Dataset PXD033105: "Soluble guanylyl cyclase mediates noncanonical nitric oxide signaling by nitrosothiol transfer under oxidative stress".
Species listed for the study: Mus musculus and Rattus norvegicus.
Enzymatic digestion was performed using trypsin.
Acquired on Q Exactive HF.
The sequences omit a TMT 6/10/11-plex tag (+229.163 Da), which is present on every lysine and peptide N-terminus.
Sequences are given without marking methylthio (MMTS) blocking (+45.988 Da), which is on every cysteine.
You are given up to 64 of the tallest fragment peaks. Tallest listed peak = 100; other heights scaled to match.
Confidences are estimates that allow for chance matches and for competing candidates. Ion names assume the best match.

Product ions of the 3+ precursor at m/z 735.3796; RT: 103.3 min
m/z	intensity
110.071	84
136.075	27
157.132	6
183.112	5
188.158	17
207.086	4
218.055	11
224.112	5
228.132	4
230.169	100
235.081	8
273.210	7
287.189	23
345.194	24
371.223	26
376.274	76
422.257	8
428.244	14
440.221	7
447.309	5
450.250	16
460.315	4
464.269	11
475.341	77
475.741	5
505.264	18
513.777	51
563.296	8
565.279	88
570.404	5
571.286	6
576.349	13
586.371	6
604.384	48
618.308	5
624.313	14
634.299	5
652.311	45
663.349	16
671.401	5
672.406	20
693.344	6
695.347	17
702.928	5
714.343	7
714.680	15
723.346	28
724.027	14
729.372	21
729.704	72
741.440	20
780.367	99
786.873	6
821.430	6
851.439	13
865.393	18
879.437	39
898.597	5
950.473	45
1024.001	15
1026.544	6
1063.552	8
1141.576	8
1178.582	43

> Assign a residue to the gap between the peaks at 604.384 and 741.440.
Peak-to-peak difference 137.056; matches histidine (H), residue mass 137.059.

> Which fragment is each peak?
mz,ion
110.071,immonium H
136.075,immonium Y
228.132,internal AGV
230.169,tag ion
287.189,b1
371.223,y4^2
376.274,y1
422.257,a2
428.244,y5^2
450.250,b2
475.341,y2
505.264,y7-NH3^2
513.777,y7^2
565.279,b3
571.286,y8^2
586.371,y3-H2O
604.384,y3
624.313,a4
634.299,b4-H2O
652.311,b4
663.349,y10^2
695.347,a5
723.346,b5
729.372,prec-H2O^3
729.704,prec-NH3^3
741.440,y4
780.367,b6
851.439,a7
865.393,b15^2
879.437,b7
950.473,b8
1026.544,y7
1063.552,b9
1141.576,y8
1178.582,b10

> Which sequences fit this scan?
GYDSAGVAIDGNNHEVK (confidence 99%)

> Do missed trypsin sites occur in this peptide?
None present.

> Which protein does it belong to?
Glutamine--fructose-6-phosphate aminotransferase [isomerizing] 2 (Gfpt2, Q9Z2Z9, Mus musculus), residues 34 to 50; number of other genes with the same peptide: 2.